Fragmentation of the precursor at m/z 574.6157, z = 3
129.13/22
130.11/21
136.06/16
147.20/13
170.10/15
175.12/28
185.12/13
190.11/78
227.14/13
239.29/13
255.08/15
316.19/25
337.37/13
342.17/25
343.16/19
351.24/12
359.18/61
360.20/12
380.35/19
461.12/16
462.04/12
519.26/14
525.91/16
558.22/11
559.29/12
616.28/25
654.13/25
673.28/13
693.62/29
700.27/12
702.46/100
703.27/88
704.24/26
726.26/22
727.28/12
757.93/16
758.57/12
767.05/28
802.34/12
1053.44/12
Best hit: [Acetyl]-M[Oxidation]EPPRGPPVSGAEPSR (near certain, 99%)
Chemical formula: C72H116N22O25S
Calculated monoisotopic mass: 1720.8203 Da
Matched intensity: 65%
Bonds covered: 11 of 15
Source protein: Serine/threonine-protein kinase A-Raf (Araf, P04627)
Position in protein: 1-16
Organism: Mus musculus
Neutral mass: 1720.825 Da
Stretches of unproven order: P4-R5, A12-E13, P14-S15
Assignments: 702.46 -> y14++, 703.27 -> y7, 190.11 -> b1, 359.18 -> y3, 767.05 -> y15++, 175.12 -> y1, 704.24 -> y7 13C, 616.28 -> y6, 654.13 -> y13++, 342.17 -> y3-NH3, 726.26 -> b6, 757.93 -> y15-H2O++, 461.12 -> b8++, 673.28 -> b13-H2O++, 559.29 -> y5, 727.28 -> b6 13C, 1053.44 -> y11, 802.34 -> y8, 360.20 -> y3 13C

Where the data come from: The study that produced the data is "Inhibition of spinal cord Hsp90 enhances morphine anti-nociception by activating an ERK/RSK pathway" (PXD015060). The sample analysed here came from Mus musculus. Sample conditions: material: spinal cord lysate; extract: SDS-PAGE gel slice, in-gel trypsin digest. The instrument was Orbitrap Fusion Lumos. Low-resolution MS/MS; allow 0.5 m/z on fragment masses.